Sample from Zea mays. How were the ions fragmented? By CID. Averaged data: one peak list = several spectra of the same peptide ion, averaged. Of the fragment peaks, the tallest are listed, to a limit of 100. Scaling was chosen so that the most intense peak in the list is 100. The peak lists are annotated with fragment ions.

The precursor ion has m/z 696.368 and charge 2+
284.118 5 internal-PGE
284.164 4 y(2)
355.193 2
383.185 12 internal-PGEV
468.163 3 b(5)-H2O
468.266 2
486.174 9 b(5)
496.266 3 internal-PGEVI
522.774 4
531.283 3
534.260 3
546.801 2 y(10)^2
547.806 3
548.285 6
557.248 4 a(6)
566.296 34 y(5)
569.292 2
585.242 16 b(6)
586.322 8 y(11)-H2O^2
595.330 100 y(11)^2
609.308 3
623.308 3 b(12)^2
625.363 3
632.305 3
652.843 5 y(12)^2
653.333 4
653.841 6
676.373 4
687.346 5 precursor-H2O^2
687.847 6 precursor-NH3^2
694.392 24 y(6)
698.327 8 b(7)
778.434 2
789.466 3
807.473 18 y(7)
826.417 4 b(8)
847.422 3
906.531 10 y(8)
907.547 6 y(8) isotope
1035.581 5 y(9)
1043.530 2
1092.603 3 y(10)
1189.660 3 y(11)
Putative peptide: SDPGEVIKPGQHK
Match confidence: confident, 99%
Elemental formula: C60H98N18O20; Calculated mass: 1390.7205 Da; Share of listed intensity explained: 84%